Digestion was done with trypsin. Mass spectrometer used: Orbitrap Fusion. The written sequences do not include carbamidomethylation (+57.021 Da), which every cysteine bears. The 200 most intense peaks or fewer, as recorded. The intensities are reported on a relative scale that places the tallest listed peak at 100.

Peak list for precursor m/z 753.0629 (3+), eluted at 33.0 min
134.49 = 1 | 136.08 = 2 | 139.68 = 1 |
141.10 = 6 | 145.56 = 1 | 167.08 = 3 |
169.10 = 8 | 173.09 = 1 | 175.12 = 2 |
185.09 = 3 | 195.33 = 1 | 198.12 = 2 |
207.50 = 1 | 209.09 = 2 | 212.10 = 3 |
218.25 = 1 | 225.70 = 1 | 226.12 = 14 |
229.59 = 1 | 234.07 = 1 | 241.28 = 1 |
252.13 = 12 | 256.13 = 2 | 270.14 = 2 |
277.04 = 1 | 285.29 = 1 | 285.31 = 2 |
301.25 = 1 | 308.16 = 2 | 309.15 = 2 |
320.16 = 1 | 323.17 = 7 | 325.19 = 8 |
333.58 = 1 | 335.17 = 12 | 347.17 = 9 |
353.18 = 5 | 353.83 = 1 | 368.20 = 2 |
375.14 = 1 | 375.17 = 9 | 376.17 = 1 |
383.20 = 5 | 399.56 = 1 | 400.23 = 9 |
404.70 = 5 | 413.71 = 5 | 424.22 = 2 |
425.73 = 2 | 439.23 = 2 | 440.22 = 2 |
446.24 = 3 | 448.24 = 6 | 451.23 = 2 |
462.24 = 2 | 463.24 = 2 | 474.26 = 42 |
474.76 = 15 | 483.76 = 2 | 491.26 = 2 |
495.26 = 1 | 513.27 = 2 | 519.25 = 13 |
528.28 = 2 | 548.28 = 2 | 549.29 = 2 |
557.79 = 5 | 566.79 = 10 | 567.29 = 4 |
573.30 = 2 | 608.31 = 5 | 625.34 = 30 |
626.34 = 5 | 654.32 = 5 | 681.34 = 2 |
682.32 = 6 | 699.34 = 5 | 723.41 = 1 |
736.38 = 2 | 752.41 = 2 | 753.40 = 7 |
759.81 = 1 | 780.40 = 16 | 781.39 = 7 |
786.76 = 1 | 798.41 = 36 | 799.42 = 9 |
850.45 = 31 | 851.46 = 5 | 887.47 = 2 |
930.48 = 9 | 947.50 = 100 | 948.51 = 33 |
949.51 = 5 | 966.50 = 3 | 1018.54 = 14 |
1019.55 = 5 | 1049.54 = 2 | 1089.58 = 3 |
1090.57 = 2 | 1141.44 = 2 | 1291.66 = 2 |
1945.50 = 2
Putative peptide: QPVPGGYVPATTAAPPQPQPQR
Chance of being right: 0.99
Modifications: none | Elemental formula: C101H157N29O30 | Calculated monoisotopic mass: 2256.1651 Da | Share of listed intensity explained: 79% | Bonds covered: 13 of 21 | Measured neutral mass: 2256.167 Da | Order not shown by the fragments: Q1-P2, P4-Y7, P9-A10, P16-Q17, P20-Q21
Assignments:
  175.12 y1
  400.23 y3
  528.28 y4
  625.34 y5
  850.45 y7
  425.73 y7++
  947.50 y8
  474.26 y8++
  1018.54 y9
  1089.58 y10
  1291.66 y12
  226.12 b2
  325.19 b3
  699.34 b7
  798.41 b8
  966.50 b10
  383.20 y3-NH3
  608.31 y5-NH3
  736.38 y6-NH3
  930.48 y8-NH3
  209.09 b2-NH3
  308.16 b3-NH3
  462.24 b5-NH3
  519.25 b6-NH3
  681.34 b7-H2O
  682.32 b7-NH3
  780.40 b8-H2O
  781.39 b8-NH3
  1049.54 b11-H2O
  198.12 a2
  141.10 int. PA-CO
  169.10 int. PA
  173.09 int. AT
  212.10 int. PGG
  252.13 int. PAT-H2O
  270.14 int. PAT
  320.16 int. GYV
  323.17 int. PPQ
  375.17 int. PGGY
  451.23 int. PQPQ
  513.27 int. PATTAA
  548.28 int. PPQPQ
  136.08 immonium Y
  376.17 int. PGGY M+1
  474.76 y8++ M+1
  626.34 y5 M+1
  799.42 b8 M+1
  851.46 y7 M+1
  948.51 y8 M+1
  949.51 y8 M+2
  1019.55 y9 M+1